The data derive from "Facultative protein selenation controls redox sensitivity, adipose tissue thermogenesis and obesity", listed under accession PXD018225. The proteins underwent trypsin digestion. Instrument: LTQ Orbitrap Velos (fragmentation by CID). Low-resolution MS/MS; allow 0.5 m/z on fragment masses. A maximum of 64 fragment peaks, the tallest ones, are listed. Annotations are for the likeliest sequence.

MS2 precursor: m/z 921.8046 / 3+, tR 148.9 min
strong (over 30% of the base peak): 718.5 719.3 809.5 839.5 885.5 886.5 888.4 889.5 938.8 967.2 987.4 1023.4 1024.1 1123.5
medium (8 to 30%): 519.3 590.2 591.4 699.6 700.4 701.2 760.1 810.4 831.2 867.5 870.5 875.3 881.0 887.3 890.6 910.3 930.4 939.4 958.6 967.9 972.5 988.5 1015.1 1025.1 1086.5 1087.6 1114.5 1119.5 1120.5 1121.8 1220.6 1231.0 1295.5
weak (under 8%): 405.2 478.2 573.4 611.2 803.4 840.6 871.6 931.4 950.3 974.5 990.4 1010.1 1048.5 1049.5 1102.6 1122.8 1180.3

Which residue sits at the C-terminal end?
Arginine [R].

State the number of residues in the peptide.
23 residues in total.

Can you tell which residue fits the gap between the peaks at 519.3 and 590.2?
gap=70.9; residue=alanine (A); residue mass=71.0

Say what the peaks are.
y3 405.2
y4 519.3
y5 590.2
y6 718.5
y8 888.4
y9 987.4
y10 1086.5
b7 885.5
b8 972.5
b9 1119.5
b10 1220.6
b13++ 839.5
b15++ 938.8
b16++ 967.2
b17++ 1023.4
b18++ 1087.6
b19++ 1123.5
b20++ 1180.3
b21++ 1231.0
b22++ 1295.5
b7-H2O 867.5
b9-NH3 1102.6
y5 isotope 591.4
y6 isotope 719.3
b7 isotope 886.5
y9 isotope 988.5

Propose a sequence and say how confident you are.
(tmt)-LLGDASVSFTDNC(nem)VVGIQANTER (prob. 99%)

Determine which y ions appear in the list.
y3, y4, y5, y6, y8, y9 and y10.